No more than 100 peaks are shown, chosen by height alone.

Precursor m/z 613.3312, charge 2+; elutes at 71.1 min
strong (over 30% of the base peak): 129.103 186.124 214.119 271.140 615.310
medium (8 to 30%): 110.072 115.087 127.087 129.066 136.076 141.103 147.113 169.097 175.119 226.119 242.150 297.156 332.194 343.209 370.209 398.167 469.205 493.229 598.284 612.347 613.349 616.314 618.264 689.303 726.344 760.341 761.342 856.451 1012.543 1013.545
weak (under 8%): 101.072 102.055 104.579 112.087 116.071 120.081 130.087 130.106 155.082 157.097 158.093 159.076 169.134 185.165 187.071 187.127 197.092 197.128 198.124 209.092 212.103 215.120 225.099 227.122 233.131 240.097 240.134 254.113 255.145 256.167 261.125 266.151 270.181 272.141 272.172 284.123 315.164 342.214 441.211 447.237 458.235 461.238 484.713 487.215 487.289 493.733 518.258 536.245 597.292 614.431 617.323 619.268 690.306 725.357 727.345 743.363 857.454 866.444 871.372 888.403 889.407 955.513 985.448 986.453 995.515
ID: NVGVIQPGENAK - very strong, 99%
PTMs: none; Molecular formula: C52H88N16O18; Calculated monoisotopic mass: 1224.6463 Da; Precursor mass error: +1.3 ppm; Share of listed intensity explained: 64%; Cleavages seen: 9 of 11; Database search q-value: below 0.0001; Protein: Thiamine pyrophosphate enzyme, N-terminal TPP binding domain protein (L490_1195, A0ABR4R858); Protein positions: 456-467; Precursor neutral mass: 1224.648 Da
Assignments: immonium Q 101.072, immonium E 102.055, internal-PG-CO 127.087, y1-H2O 129.103, y1-NH3 130.087, y1-H2O+i 130.106, y1 147.113, internal-PG 155.082, internal-VG 157.097, internal-GE-CO 159.076, a2 186.124, internal-GE 187.071, a2+i 187.127, b2-NH3 197.092, internal-QP-CO 198.124, b2 214.119, b2+i 215.120, internal-QP 226.119, internal-QP+i 227.122, internal-IQ 242.150, b3-NH3 254.113, internal-VGV 256.167, internal-GVI 270.181, b3 271.140, b3+i 272.141, internal-PGE 284.123, y3-NH3 315.164, y3 332.194, a4 342.214, b4 370.209, internal-PGEN 398.167, y4 461.238, internal-PGENA 469.205, y5 518.258, y6-NH3 598.284, y6 615.310, y6+i 616.314, y6+2i 617.323, y7-H2O 725.357, y7-NH3 726.344, y7-NH3+i 727.345, y7 743.363, y8 856.451, y8+i 857.454, y9 955.513, y10-NH3 995.515, y10 1012.543, y10+i 1013.545

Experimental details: Derived from Bordetella bronchiseptica. The sample: material: cells; medium: Stainer-Scholte medium. The protein sample was treated with trypsin for digestion. Spectra from Q Exactive.